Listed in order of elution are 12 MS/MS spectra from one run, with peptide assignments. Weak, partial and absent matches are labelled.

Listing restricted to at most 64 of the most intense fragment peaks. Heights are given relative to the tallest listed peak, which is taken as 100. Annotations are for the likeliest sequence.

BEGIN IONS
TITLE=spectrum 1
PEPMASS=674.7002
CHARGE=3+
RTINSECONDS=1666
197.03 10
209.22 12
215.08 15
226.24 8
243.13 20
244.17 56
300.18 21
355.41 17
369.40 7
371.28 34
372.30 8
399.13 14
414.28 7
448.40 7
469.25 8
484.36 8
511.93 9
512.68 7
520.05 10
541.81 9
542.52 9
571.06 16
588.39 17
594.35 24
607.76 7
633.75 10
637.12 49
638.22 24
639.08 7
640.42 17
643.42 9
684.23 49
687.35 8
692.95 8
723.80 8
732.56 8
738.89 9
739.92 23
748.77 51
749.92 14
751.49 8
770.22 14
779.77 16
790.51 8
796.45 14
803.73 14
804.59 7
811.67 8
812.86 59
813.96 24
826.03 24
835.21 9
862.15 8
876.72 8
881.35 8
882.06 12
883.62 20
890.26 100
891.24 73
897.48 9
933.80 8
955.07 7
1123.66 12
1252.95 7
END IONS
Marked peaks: 215.08 -> a2; 226.24 -> y2-H2O; 243.13 -> b2; 244.17 -> y2; 300.18 -> b3; 371.28 -> a4; 399.13 -> b4; 520.05 -> b9++; 571.06 -> y10++; 588.39 -> y5; 637.12 -> y17+++; 684.23 -> y12++; 687.35 -> y6; 748.77 -> y13++; 812.86 -> y14++; 862.15 -> y15++; 883.62 -> y8; 890.26 -> b16++ or y16++; 955.07 -> y17++; 1123.66 -> y10-NH3
Possible sequences:
* LEGVKEPERTPVVSQEPK: 0.98
Chemical formula: C88H148N24O30
Measured neutral mass: 2021.079 Da

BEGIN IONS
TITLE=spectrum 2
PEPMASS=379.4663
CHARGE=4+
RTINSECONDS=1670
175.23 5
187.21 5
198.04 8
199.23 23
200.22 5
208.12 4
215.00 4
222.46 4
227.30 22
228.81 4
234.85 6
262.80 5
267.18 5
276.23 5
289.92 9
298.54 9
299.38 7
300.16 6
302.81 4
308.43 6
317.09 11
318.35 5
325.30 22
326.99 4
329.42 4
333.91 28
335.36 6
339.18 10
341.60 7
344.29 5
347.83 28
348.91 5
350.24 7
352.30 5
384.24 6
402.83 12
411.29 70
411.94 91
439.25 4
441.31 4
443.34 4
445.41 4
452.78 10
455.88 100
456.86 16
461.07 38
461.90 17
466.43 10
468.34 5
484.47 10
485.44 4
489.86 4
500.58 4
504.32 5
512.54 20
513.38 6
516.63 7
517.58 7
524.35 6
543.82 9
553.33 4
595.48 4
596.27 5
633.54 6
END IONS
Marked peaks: 175.23 -> y1; 347.83 -> b9++; 402.83 -> b11-H2O++ or y9-NH3++; 411.29 -> y9++; 411.94 -> b11++; 524.35 -> b7; 596.27 -> y6
Possible sequences:
* GAAGLPGVAGAPGLPGPR: 0.90
Chemical formula: C67H111N21O19
Measured neutral mass: 1513.836 Da

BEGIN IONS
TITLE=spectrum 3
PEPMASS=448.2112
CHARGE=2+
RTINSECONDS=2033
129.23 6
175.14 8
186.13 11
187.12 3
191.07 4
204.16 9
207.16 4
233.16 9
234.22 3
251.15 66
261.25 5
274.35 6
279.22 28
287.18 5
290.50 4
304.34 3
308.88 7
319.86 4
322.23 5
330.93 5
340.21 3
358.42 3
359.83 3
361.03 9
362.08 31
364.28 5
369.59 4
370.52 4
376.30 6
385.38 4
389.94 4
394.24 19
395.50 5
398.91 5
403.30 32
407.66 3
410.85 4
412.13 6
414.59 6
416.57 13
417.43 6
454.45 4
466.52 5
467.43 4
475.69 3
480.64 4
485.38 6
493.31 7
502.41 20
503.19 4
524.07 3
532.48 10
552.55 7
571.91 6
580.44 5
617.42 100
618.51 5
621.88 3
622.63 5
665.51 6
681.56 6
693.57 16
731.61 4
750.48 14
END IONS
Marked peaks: 175.14 -> y1; 251.15 -> a2; 261.25 -> b2-H2O; 274.35 -> y2; 279.22 -> b2; 376.30 -> b3-H2O; 394.24 -> b3; 403.30 -> y3; 485.38 -> y4-NH3; 493.31 -> b4; 502.41 -> y4; 617.42 -> y5; 618.51 -> y5 13C
Possible sequences:
* DYDVEVR: 0.99
Chemical formula: C38H58N10O15
Measured neutral mass: 894.408 Da

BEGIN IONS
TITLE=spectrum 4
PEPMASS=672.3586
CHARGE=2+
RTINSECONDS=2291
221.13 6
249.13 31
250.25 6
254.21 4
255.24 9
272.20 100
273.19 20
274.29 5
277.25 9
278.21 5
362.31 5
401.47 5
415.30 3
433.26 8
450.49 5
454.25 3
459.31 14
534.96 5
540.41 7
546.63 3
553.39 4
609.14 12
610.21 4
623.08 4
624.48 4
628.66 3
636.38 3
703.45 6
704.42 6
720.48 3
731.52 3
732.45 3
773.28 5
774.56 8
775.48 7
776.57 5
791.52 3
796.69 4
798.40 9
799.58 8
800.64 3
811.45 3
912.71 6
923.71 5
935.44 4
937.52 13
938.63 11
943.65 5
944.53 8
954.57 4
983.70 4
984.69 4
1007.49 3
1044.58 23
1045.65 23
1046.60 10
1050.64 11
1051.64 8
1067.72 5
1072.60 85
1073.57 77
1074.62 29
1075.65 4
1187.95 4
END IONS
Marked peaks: 249.13 -> a2; 254.21 -> y2-H2O; 255.24 -> y2-NH3; 272.20 -> y2; 277.25 -> b2; 362.31 -> a3; 540.41 -> y4-NH3; 553.39 -> b4; 624.48 -> b5; 703.45 -> y5-NH3; 720.48 -> y5; 791.52 -> y6; 937.52 -> y7-NH3; 943.65 -> b7; 954.57 -> y7; 1044.58 -> a8; 1050.64 -> y8-NH3; 1051.64 -> y8-NH3 13C; 1067.72 -> y8; 1072.60 -> b8
Possible sequences:
* YIIYAYREPR: 0.99
Chemical formula: C64H94N16O16
Measured neutral mass: 1342.703 Da

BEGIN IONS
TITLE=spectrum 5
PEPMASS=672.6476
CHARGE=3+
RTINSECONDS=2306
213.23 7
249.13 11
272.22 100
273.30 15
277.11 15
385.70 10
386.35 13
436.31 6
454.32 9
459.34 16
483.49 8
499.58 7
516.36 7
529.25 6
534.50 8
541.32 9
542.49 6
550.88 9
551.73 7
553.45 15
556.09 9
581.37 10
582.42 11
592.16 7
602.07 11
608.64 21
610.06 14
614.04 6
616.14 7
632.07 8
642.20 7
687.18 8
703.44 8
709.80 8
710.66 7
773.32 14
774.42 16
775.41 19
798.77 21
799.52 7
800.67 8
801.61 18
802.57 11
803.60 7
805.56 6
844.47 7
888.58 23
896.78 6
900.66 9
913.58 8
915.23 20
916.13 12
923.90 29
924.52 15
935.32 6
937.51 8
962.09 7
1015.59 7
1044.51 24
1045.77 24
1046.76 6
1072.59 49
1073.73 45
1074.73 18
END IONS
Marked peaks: 550.88 -> b13++; 556.09 -> y5; 581.37 -> b19+++; 616.14 -> y13++; 687.18 -> y15++; 703.44 -> y6; 844.47 -> a9
Possible sequences:
* AFTHSVAASGGGGVNM(ox)GSHQK: 0.45
Measured neutral mass: 2014.921 Da

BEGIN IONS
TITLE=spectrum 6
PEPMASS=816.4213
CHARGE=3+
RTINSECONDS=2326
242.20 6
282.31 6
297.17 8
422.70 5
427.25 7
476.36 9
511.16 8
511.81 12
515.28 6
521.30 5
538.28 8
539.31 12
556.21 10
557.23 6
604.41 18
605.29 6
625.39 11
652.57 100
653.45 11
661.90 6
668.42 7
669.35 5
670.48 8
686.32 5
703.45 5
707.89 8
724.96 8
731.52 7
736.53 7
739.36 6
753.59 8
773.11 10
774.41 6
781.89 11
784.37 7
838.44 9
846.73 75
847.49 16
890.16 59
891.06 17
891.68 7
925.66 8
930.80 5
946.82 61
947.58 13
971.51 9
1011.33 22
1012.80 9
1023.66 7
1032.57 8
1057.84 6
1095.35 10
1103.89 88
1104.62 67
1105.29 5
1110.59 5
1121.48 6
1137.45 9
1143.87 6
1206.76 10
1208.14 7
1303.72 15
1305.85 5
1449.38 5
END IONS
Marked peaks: 242.20 -> b2; 282.31 -> b3-NH3; 427.25 -> b4; 511.81 -> y9++; 538.28 -> b5-H2O; 539.31 -> b5-NH3; 556.21 -> b5; 652.57 -> y12++; 731.52 -> y6; 739.36 -> b7-NH3; 846.73 -> y15++; 890.16 -> y16++; 925.66 -> y8; 946.82 -> y17++; 1011.33 -> y18++; 1103.89 -> y20++; 1137.45 -> b21++; 1206.76 -> y11; 1303.72 -> y12
Possible sequences:
* IQGQELSPYQPPSPPPKSGFHR: 0.99
Chemical formula: C111H167N31O32
Measured neutral mass: 2446.242 Da

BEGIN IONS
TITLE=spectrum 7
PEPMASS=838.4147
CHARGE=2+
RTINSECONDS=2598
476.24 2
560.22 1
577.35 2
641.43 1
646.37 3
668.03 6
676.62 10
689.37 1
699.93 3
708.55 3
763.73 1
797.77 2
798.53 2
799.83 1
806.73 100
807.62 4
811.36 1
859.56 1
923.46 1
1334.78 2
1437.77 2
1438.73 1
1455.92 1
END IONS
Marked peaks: no ion series assigned
Possible sequences:
* FLPSYQAVEYM(ox)RR: 0.90
Chemical formula: C76H114N20O21S
Measured neutral mass: 1674.815 Da

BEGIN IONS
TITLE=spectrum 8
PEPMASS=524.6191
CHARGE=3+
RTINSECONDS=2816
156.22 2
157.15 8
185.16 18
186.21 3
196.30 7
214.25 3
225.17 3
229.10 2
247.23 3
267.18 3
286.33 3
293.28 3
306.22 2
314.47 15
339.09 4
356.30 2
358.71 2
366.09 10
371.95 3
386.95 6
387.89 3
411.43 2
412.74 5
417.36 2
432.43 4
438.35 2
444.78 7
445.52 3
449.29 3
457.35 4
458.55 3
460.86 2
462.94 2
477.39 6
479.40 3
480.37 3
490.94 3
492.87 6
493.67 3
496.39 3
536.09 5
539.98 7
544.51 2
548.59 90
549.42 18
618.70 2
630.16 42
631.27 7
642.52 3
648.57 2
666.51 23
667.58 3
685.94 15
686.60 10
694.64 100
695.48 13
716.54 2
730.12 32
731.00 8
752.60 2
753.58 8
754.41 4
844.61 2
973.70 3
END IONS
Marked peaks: 185.16 -> b2; 314.47 -> b3; 366.09 -> y9+++; 386.95 -> y6++; 477.39 -> b4; 544.51 -> y4; 548.59 -> y9++; 630.16 -> y10++; 694.64 -> y11++; 730.12 -> y12++
Possible sequences:
* LAEYPPELDKLQR: 0.99
Chemical formula: C71H114N18O22
Measured neutral mass: 1570.835 Da

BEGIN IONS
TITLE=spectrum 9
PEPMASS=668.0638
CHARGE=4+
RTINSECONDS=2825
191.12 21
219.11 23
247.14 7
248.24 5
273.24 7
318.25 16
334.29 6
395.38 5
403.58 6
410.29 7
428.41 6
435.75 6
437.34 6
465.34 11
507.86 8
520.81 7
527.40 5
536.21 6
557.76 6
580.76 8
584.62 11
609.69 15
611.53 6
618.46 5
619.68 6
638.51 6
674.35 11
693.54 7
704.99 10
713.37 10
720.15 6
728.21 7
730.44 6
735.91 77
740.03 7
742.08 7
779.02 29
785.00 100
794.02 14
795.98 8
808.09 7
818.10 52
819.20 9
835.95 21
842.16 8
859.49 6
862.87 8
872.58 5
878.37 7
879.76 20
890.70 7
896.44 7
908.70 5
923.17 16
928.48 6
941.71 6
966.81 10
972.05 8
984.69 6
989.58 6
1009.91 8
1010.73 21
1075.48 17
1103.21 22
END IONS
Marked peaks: 191.12 -> a2; 219.11 -> b2; 318.25 -> b3; 465.34 -> b4; 735.91 -> y20+++; 785.00 -> y21+++; 818.10 -> y22+++; 879.76 -> y15++; 896.44 -> y7; 923.17 -> y16++; 966.81 -> y17++; 1103.21 -> y20++
Possible sequences:
* FAVFGESSSSGTEMNNKNFSKLC(cam)K: 0.90
Chemical formula: C114H177N31O39S2
Measured neutral mass: 2668.226 Da

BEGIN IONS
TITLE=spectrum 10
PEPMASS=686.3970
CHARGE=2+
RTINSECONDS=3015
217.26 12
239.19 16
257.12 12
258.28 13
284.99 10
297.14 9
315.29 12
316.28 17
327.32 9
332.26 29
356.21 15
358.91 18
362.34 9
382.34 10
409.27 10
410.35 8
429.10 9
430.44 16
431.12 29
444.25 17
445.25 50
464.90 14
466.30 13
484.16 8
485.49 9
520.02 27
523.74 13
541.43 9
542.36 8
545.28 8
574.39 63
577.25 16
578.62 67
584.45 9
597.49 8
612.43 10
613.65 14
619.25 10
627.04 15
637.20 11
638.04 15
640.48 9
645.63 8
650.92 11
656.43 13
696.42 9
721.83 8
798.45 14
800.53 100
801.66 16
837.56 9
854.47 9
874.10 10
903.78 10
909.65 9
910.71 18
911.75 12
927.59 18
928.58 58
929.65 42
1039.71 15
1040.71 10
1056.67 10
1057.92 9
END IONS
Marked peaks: 217.26 -> b2; 316.28 -> b3; 332.26 -> y3; 444.25 -> b4; 445.25 -> y4; 574.39 -> y5; 578.62 -> y10++; 798.45 -> b7; 800.53 -> y7; 801.66 -> y7 13C; 927.59 -> b8; 928.58 -> y8; 929.65 -> y8 13C; 1056.67 -> y9
Possible sequences:
* TDVQKLLEIGQK: 0.99
Chemical formula: C60H106N16O20
Measured neutral mass: 1370.779 Da

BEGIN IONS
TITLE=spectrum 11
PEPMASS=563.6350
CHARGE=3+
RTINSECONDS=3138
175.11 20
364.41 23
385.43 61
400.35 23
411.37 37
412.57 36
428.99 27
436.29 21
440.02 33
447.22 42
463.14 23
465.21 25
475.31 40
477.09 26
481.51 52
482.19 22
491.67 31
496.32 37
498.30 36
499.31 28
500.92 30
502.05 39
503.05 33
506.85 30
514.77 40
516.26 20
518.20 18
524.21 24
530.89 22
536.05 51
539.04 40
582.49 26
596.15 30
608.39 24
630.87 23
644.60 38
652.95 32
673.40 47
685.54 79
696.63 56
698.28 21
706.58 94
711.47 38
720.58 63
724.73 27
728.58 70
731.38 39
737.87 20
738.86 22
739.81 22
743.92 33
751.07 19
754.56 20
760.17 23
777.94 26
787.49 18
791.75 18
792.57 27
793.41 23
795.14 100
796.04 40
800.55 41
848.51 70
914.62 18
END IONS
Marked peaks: 175.11 -> y1; 385.43 -> y3; 400.35 -> b4; 481.51 -> b9++ or y4-H2O; 539.04 -> b10++; 596.15 -> b11++; 652.95 -> b12++; 685.54 -> b7; 728.58 -> y6; 848.51 -> b8
Possible sequences:
* KGLTGDIYLDNNPLR: 0.60
Measured neutral mass: 1687.883 Da

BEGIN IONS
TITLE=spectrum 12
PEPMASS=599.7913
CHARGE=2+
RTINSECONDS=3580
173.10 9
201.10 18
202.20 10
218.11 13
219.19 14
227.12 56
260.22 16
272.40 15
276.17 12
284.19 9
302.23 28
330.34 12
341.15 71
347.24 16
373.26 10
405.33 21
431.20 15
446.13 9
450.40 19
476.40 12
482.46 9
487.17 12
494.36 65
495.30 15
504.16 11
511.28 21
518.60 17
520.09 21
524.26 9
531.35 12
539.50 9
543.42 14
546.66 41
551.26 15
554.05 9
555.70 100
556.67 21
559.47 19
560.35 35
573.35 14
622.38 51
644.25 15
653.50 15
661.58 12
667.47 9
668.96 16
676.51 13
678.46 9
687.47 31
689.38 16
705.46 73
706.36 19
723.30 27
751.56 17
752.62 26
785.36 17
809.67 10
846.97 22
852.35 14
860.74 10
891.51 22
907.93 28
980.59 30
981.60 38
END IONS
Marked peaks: 201.10 -> b2-H2O or y2-NH3; 218.11 -> y2; 219.19 -> b2; 347.24 -> b4; 476.40 -> y4-H2O or b5; 494.36 -> y4; 495.30 -> y4 13C; 622.38 -> y5; 687.47 -> b7-H2O; 705.46 -> b7; 706.36 -> b7 13C; 723.30 -> y6; 852.35 -> y7; 980.59 -> y9; 981.60 -> b9
Possible sequences:
* M(ox)AAGETQLYAK: 0.99
Chemical formula: C51H83N13O18S
Measured neutral mass: 1197.568 Da

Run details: Sample from Sus scrofa domesticus. The sample: strain: Pietrain; material: epididymal spermatozoa; health: mature fertile; fraction: gel band 16; extract: SDS extraction, SDS-PAGE in-gel tryptic digest. Digestion protease: trypsin. Run on LTQ Orbitrap Velos, fragmented with CID. Expect fragment mass errors of up to 0.5 m/z.